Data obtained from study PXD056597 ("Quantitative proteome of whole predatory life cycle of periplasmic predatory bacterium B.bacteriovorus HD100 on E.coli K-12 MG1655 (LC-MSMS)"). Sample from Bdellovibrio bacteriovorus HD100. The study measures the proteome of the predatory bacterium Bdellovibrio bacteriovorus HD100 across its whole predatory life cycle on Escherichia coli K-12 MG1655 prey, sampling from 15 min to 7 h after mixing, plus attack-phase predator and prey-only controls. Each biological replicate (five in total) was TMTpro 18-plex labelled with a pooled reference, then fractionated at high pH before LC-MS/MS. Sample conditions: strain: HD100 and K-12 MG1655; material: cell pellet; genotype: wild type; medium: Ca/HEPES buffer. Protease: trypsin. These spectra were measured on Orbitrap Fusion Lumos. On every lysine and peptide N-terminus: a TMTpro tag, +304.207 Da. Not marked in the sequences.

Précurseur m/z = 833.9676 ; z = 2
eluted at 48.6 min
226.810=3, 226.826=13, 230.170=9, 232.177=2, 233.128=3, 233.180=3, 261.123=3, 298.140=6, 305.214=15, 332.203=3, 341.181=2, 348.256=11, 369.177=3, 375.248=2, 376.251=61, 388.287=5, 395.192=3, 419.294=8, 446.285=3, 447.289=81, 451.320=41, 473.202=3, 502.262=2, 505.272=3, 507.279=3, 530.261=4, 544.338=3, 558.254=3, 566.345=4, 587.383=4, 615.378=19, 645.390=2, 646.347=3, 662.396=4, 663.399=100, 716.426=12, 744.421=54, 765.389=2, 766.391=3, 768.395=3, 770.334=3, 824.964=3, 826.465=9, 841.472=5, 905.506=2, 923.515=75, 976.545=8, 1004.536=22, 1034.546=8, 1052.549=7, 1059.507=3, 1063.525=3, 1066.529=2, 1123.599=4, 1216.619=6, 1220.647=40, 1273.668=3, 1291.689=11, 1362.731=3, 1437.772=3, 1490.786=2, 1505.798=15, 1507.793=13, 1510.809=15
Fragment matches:
y1 +K 451.320
y2 +D 566.345
y3 +P 663.399
y4 +Y 826.465
y5 +P 923.515
y6 +E 1052.549
y7 +A 1123.599
y8 +P 1220.647
y9 +A 1291.689
y9(2+) 646.347
b1 +A 376.251
b2 +A 447.289
b3 +P 544.338
b4 +A 615.378
b5 +E 744.421
b6 +P 841.472
b7 +Y 1004.536
b9 +PD 1216.619
y3-H2O 645.390
y5-H2O 905.506
y6-H2O 1034.546
y9-H2O 1273.668
a1 348.256
a2 419.294
a4 587.383
a5 716.426
a7 976.545
precursor-H2O(2+) 824.964
int PY-CO 233.128
int PY 261.123
int PAE 298.140
int APAE 369.177
int PAEP 395.192
int PYPD 473.202
int PAEPY 558.254
whole tag 305.214
Possible peptides:
#1 AAPAEPYPDK - 99%
PTMs: only the fixed ones | Formula: C64[13C]14H121N13[15N]4O22 | Monoisotopic mass: 1665.9223 Da | Mass error: -1.0 ppm | Cleavages seen: 9 of 9 | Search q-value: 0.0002 | Organism: Bdellovibrio bacteriovorus | Measured neutral mass: 1665.921 Da